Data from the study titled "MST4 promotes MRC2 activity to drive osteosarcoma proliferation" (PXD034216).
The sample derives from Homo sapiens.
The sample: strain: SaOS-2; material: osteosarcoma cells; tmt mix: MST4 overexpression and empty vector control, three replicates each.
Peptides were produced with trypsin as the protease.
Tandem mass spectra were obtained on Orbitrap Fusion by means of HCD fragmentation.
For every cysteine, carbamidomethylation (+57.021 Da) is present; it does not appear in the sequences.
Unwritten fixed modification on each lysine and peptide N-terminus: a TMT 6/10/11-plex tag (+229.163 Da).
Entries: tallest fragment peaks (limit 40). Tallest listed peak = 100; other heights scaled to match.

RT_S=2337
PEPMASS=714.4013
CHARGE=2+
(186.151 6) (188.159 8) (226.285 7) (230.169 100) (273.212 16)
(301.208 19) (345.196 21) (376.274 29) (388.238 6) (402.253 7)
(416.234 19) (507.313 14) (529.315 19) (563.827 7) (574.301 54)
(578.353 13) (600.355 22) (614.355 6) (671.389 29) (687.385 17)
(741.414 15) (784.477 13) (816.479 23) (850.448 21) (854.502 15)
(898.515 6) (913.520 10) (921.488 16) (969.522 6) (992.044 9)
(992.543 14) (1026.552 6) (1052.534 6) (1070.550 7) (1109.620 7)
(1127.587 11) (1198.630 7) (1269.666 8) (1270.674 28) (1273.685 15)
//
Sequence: ATGDIYAMK
ID confidence: very high
PTMs: only the fixed ones
Chemical formula: C58[13C]8H108N12[15N]2O18S
Theoretical neutral mass: 1426.7896 Da
Error: -1.1 ppm
Share of listed intensity explained: 55%
Backbone bonds with an ion: 8 of 8
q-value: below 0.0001
Protein's organism: Homo sapiens
Neutral mass: 1426.788 Da
Residues whose order the peaks leave open: none
Peak identities: tag ion = 230.169, a1 = 273.212, b1 = 301.208, y1 = 376.274, b2 = 402.253, y2 = 507.313, b4 = 574.301, y3 = 578.353, b5 = 687.385, y4 = 741.414, b6 = 850.448, y5 = 854.502, b7 = 921.488, y6 = 969.522, y7 = 1026.552, b8 = 1052.534, y8 = 1127.587